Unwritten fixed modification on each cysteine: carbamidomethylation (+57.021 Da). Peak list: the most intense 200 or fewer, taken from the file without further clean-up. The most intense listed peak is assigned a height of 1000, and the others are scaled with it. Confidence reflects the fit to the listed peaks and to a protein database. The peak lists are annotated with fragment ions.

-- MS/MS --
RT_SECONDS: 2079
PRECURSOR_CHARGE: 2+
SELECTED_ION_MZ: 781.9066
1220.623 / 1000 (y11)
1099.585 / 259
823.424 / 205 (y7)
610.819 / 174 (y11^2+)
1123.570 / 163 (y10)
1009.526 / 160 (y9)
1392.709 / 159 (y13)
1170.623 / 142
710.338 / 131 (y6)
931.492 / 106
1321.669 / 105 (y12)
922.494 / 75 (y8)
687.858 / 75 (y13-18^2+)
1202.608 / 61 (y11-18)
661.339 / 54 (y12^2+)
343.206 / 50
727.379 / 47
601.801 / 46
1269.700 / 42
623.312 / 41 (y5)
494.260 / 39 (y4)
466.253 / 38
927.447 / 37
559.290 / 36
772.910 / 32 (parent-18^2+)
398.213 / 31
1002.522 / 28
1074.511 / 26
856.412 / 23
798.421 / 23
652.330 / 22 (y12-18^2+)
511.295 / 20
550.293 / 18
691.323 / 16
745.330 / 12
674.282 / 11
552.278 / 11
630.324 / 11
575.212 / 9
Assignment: AVATPNSVLSEEAFK
Confidence: confident, 99%
PTMs: none
Formula: C69H111N17O24
Monoisotopic mass: 1561.7988 Da
Mass error: -0.1 ppm
Bonds covered: 10 of 14
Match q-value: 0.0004
Measured neutral mass: 1561.799 Da
Residues the ladder does not order: A1-V2, E12-K15

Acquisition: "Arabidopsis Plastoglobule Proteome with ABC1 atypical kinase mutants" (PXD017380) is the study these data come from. The biological material was derived from Arabidopsis thaliana. The sample: strain: Col-0; time: 2.5 weeks growth; medium: soil, 16 hour photoperiod. Protease used: trypsin. Acquisition was done on Q Exactive.